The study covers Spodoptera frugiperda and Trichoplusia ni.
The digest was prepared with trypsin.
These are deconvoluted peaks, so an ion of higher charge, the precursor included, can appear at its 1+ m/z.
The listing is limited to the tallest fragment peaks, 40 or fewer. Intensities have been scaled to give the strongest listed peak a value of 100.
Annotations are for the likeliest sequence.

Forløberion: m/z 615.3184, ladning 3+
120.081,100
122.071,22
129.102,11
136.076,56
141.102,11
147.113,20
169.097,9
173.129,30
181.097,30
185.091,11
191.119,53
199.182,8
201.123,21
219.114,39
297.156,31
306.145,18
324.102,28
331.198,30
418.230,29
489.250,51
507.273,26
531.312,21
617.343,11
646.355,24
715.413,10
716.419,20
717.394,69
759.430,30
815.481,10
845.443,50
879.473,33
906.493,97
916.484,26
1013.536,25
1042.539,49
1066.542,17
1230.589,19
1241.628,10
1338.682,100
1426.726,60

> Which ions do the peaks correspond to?
147.113 (y1+), 489.250 (y4+), 617.343 (y5+), 716.419 (y6+), 879.473 (y7+), 1042.539 (y8+), 1241.628 (y10+), 1338.682 (y11+), 219.114 (b2+), 306.145 (b3+), 129.102 (y1-H2O+), 191.119 (a2+), 141.102 (int(PA-CO)), 169.097 (int(PA)), 173.129 (int(SL-CO)), 185.091 (int(SP)), 201.123 (int(SL)), 297.156 (int(PAQ)), 120.081 (imm(F)), 136.076 (imm(Y))

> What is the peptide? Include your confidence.
  FASLSPAQYYVKPNMK: 99%

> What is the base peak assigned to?
The ion at m/z 120.081 is imm(F), corresponding to the immonium ion of phenylalanine.

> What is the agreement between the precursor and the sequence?
Referenced to the computed m/z of 615.3186, the error is -0.3 ppm.

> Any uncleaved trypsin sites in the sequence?
Missed cleavages: none.